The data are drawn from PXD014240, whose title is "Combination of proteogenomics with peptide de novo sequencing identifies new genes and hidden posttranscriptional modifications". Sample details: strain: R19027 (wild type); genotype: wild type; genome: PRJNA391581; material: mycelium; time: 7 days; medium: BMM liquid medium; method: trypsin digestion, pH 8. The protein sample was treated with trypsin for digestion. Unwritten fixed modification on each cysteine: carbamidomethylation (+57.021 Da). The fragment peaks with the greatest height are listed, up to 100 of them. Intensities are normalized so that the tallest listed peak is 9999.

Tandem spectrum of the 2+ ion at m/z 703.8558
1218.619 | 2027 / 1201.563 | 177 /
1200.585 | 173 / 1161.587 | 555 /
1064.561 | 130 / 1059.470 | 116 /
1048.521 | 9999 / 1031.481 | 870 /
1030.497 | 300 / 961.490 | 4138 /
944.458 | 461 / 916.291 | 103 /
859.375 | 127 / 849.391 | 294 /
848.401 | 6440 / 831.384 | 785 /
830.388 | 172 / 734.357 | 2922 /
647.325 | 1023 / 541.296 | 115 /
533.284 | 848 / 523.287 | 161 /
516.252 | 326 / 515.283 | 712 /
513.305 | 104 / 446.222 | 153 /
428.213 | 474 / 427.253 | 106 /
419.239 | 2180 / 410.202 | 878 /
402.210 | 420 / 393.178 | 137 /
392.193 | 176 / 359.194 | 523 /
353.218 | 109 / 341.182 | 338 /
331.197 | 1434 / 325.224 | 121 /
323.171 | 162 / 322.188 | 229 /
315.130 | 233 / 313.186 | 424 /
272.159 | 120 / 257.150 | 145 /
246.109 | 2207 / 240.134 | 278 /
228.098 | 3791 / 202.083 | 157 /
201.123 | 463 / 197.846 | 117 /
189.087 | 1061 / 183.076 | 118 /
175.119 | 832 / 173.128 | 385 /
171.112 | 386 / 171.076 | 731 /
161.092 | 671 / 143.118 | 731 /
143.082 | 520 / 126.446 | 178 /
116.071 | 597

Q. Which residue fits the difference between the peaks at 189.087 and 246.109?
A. Gap 57.022: glycine (G), residue mass 57.021.

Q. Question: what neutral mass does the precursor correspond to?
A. 1405.697 Da = 2 × (m/z − 1.00728).

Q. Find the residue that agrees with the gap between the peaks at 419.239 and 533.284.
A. It works out to 114.045, which fits asparagine (N) (residue mass 114.043).

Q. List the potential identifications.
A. STGLSLNSNNPFR (firm)

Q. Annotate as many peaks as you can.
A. y9 1048.52; y7 848.40; y8 961.49; b3-H2O 228.10; y6 734.36; b3 246.11; y3 419.24; y11 1218.62; a4 331.20; b2 189.09; y5 647.33; y9-NH3 1031.48; y4 533.28; y1 175.12; y7-NH3 831.38; b2-H2O 171.08; internal GL-CO 143.12; a2 161.09; y10 1161.59; b4 359.19; b5-H2O 428.21; internal LS 201.12; y8-NH3 944.46; y3-NH3 402.21; internal GL 171.11; internal LS-CO 173.13; b4-H2O 341.18; y4-NH3 516.25; y9-H2O 1030.50; y2 322.19; y7-H2O 830.39; internal NS 202.08; b5 446.22; internal TGL 272.16; b6-H2O 541.30

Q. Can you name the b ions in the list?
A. b2, b3, b4 and b5.

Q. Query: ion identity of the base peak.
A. m/z 1048.521 corresponds to y9, i.e. the last 9 residues (SLNSNNPFR), charge 1+.

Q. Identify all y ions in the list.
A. y1, y2, y3, y4, y5, y6, y7, y8, y9, y10 and y11.